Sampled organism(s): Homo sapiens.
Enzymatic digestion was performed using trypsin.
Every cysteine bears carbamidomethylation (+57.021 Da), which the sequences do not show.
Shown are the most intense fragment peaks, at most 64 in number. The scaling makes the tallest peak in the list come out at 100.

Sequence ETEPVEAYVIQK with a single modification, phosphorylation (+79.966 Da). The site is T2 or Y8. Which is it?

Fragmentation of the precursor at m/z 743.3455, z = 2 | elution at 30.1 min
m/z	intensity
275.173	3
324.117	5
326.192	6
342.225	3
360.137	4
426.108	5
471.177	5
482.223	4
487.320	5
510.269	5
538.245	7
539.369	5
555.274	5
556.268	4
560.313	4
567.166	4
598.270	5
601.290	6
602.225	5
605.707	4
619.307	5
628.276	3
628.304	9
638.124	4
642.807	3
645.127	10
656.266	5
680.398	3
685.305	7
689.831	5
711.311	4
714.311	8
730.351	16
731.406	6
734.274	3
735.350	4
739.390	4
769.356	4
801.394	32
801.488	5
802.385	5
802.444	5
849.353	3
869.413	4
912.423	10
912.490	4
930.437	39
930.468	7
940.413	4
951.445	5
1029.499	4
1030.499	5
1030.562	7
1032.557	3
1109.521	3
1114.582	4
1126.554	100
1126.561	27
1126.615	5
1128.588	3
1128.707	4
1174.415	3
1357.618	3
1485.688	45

Placement on Y8 fits y6+ at 801.394, y7+ at 930.437 and y9+ at 1126.554; placement on T2 does not. The location is Y8: ETEPVEAY[+79.9663]VIQK.

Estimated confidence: 0.99
Annotation: y9+ = 1126.554; precursor+ = 1485.688; y7+ = 930.437; y6+ = 801.394; y5+ = 730.351; y7-H2O+ = 912.423; y10++ = 628.304; b5-H2O+ = 538.245; b6+ = 685.305; y9-NH3++ = 555.274; y4+ = 487.320; y10-H2O++ = 619.307; y8+ isotope = 1030.499; b3+ = 360.137; b5+ = 556.268; y8+ = 1029.499; y9-NH3+ = 1109.521; y2+ = 275.173